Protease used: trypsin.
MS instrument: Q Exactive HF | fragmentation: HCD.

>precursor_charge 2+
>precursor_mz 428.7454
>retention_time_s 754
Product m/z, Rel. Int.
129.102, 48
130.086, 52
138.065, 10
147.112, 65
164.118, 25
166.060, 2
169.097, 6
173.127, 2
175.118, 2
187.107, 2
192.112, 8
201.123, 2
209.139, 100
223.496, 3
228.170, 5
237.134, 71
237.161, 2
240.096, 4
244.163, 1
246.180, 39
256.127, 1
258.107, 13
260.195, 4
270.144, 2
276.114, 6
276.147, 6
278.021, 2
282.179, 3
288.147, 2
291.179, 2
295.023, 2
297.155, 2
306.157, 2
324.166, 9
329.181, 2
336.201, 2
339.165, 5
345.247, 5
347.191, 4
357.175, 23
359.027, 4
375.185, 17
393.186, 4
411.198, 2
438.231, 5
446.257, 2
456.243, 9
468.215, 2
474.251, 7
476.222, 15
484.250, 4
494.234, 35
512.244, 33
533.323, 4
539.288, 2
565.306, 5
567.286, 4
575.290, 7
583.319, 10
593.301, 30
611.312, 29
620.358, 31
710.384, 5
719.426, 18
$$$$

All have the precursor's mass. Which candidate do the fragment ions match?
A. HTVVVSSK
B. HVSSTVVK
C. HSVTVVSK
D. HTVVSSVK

B = HVSSTVVK. Matched b and y fragment ions: 3 for A, 13 for B, 5 for C and 6 for D.

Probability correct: 99%
Annotation:
ion	m/z
y1+	147.112
y2+	246.180
y3+	345.247
y5+	533.323
y6+	620.358
y7+	719.426
b2+	237.134
b3+	324.166
b4+	411.198
b5+	512.244
b6+	611.312
b6++	306.157
b7+	710.384
y1-H2O+	129.102
y1-NH3+	130.086
y2-H2O+	228.170
b4-H2O+	393.186
b5-H2O+	494.234
b6-H2O+	593.301
b6-H2O++	297.155
a2+	209.139
a5+	484.250
a6+	583.319
internal-VS-H2O	169.097
internal-TV-CO	173.127
internal-VS	187.107
internal-TV	201.123
internal-VSST	375.185